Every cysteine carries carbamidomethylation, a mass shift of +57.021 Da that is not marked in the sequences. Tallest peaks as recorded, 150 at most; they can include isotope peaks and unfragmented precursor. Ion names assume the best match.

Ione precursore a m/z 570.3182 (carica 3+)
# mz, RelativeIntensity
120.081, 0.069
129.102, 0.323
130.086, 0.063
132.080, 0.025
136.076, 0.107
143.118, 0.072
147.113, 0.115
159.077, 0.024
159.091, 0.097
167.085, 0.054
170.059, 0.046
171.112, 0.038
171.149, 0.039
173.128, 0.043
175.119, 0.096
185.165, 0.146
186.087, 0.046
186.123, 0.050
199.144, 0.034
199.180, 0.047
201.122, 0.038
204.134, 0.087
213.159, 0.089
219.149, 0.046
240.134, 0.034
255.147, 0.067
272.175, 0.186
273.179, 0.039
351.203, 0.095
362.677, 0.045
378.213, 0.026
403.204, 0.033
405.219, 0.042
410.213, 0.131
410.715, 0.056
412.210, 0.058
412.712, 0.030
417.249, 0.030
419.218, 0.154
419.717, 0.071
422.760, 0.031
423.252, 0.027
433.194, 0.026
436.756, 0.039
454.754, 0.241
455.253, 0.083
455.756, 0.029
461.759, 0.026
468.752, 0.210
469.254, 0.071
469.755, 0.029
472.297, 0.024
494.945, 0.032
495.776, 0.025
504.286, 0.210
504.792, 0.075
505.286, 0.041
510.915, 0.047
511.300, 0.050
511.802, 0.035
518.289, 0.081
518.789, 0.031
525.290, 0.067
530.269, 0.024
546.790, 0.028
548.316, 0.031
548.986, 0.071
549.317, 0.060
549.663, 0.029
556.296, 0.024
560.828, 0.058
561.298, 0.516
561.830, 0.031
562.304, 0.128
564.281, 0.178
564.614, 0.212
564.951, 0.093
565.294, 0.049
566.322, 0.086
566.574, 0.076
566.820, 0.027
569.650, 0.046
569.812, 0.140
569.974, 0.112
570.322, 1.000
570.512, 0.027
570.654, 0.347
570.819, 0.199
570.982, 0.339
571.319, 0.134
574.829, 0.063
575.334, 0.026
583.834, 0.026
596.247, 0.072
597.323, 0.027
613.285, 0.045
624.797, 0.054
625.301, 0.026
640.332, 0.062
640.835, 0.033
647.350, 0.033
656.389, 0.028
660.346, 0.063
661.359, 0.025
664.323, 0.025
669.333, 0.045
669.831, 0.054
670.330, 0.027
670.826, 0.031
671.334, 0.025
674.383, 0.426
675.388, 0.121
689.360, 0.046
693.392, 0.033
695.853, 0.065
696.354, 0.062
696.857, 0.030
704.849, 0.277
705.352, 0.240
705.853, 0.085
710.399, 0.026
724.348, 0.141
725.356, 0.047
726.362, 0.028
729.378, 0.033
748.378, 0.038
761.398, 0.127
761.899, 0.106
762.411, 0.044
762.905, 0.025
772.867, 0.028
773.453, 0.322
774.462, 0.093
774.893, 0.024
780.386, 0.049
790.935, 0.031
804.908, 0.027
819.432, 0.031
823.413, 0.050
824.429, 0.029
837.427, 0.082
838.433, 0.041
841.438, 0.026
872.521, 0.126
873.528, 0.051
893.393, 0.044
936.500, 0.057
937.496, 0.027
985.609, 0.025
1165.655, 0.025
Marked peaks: 147.113 (y1), 204.134 (y2), 417.249 (y5), 561.298 (y7), 674.383 (y8), 773.453 (y9), 872.521 (y10), 985.609 (y11), 433.194 (b3), 596.247 (b4), 724.348 (b5), 362.677 (b5^2), 837.427 (b6), 419.218 (b6^2), 936.500 (b7), 468.752 (b7^2), 518.289 (b8^2), 574.829 (b9^2), 129.102 (y1-H2O), 130.086 (y1-NH3), 186.123 (y2-H2O), 660.346 (b5-CH4SO), 410.213 (b6-H2O^2), 566.322 (b9-NH3^2), 696.354 (a5), 548.986 (p-CH4SO^3), 570.322 (p^3), 143.118 (internal LG-CO), 171.112 (internal LG), 171.149 (internal VV-CO), 185.165 (internal LV-CO), 199.144 (internal VV), 213.159 (internal LV), 136.076 (immonium Y), 410.715 (b6-H2O^2 M+1), 419.717 (b6^2 M+1), 469.254 (b7^2 M+1), 469.755 (b7^2 M+2), 518.789 (b8^2 M+1), 549.317 (p-CH4SO^3 M+1), 562.304 (y7 M+1), 566.820 (b9-NH3^2 M+1), 570.654 (p^3 M+1), 575.334 (b9^2 M+1), 675.388 (y8 M+1), 725.356 (b5 M+1), 726.362 (b5 M+2), 774.462 (y9 M+1), 838.433 (b6 M+1), 873.528 (y10 M+1), 937.496 (b7 M+1)
Sequence: M[+15.9949]REYKLVVLGSGGVGK (secure, 99%)
Modified residues: oxidation on M1 | Molecular formula: C75H129N21O22S | Monoisotopic mass: 1707.9342 Da | Error: -0.8 ppm | Precursor neutral mass: 1707.933 Da | Order not fixed by the main ion series: M1-E3, G10-S11, G12-V14

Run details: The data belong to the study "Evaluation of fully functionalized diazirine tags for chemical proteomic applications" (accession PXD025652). Species sampled: Homo sapiens. The peptides result from digestion with trypsin. MS instrument: Orbitrap Fusion Lumos | fragmentation: HCD.